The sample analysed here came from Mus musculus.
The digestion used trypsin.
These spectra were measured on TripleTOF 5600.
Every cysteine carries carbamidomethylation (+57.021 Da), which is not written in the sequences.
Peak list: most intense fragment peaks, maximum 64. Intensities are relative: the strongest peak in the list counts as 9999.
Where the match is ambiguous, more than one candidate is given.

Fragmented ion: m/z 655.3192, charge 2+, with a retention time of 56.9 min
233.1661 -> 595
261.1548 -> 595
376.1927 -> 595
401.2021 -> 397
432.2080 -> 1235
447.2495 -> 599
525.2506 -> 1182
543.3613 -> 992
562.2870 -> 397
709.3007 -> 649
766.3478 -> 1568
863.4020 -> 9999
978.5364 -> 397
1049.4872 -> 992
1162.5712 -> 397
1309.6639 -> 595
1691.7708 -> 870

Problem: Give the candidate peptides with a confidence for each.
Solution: FLWPGFGENSR
Posterior probability: 99%

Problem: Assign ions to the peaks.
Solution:
a2: 233.17
b2: 261.15
y3: 376.19
y8^2+: 432.21
y9^2+: 525.25
y7: 766.35
y8: 863.40
y9: 1049.49
y10: 1162.57

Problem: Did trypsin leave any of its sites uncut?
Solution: Zero missed sites.